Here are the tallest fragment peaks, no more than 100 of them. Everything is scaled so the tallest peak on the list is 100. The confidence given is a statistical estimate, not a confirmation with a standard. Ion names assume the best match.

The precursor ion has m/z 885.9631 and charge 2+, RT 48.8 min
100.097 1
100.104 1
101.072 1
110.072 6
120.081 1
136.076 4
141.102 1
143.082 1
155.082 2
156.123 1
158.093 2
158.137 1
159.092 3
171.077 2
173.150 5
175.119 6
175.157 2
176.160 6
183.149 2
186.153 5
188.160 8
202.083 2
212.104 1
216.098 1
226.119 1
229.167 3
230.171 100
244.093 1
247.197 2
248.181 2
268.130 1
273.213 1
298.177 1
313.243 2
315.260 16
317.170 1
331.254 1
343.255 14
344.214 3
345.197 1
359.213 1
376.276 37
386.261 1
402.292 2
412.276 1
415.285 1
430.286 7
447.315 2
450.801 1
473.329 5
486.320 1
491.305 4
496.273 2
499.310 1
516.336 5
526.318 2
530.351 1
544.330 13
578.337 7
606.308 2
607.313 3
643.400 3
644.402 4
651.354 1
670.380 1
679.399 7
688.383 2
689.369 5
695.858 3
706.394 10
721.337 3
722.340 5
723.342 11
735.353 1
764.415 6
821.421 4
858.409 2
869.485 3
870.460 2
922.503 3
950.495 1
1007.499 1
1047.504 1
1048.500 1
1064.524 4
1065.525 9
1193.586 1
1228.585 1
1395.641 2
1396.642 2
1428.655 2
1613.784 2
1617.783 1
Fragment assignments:
ion	m/z
Imm-Q	101.072
Imm-Y	136.076
Imm-W	159.092
whole tag	230.171
a1	315.260
b1	343.255
y1	376.276
a2	402.292
b2-H2O	412.276
b2	430.286
y2	491.305
a3	516.336
b3-H2O	526.318
b3	544.330
y3	578.337
y4-H2O	688.383
y4	706.394
b5	764.415
y5	821.421
a6	922.503
b6	950.495
y6	1007.499
b7-H2O	1047.504
b7-NH3	1048.500
y7	1064.524
b7	1065.525
b8	1193.586
b10	1395.641
b10 isotope	1396.642
y10	1428.655
Matches:
1. (+229.16)-ISNYGWDQSDK(+229.16)	0.99
Calculated monoisotopic mass: 1769.8990 Da | Share of listed intensity explained: 63% | Bond coverage: 10 of 10 | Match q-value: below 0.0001 | From protein: Calcyclin-binding protein (Cacybp, Q9CXW3) | Protein positions: 76-86 | Residues whose order the peaks leave open: none

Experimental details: Taxon: Mus musculus. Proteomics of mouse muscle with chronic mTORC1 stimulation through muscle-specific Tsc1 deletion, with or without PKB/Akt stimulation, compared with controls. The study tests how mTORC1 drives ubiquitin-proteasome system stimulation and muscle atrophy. Conditions of this sample: material: skeletal muscle. The proteins underwent trypsin digestion. Analysis was carried out on Q Exactive HF.